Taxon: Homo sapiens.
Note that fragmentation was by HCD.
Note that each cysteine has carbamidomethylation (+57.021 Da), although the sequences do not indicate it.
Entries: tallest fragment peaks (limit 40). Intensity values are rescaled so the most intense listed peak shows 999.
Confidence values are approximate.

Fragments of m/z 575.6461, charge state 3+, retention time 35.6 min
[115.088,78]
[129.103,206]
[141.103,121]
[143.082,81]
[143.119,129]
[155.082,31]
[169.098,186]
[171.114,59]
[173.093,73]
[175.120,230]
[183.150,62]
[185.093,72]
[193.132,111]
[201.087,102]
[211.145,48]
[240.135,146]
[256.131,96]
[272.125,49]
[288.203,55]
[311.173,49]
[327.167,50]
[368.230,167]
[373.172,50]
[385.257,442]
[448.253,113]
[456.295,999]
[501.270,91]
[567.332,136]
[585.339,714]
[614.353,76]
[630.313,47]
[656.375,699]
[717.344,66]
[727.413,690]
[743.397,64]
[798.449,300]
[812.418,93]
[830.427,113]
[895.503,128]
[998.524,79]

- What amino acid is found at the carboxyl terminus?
  Arginine, symbol R.

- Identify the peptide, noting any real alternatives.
  LKDSGLESPAAAEAPLR, high

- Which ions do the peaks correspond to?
  int(AA-CO): 115.088
int(PA-CO): 141.103
int(AA): 143.082
int(GL-CO): 143.119
int(PA): 169.098
int(GL): 171.114
int(AE-CO): 173.093
y1: 175.120
int(PL-CO): 183.150
int(SP): 185.093
y3 2+: 193.132
int(AE): 201.087
int(PL): 211.145
int(PAA): 240.135
int(SPA): 256.131
int(AAE): 272.125
y2: 288.203
int(PAAA): 311.173
int(SPAA): 327.167
y3-NH3: 368.230
int(DSGL): 373.172
y3: 385.257
y9 2+: 448.253
y4: 456.295
b5: 501.270
y5-H2O: 567.332
y5: 585.339
b6: 614.353
y6: 656.375
y7: 727.413
b7: 743.397
y8: 798.449
b8-H2O: 812.418
b8: 830.427
y9: 895.503
b10: 998.524

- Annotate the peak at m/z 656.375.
  The identity of the m/z 656.375 peak is y6: the last 6 residues (AEAPLR), charge 1+.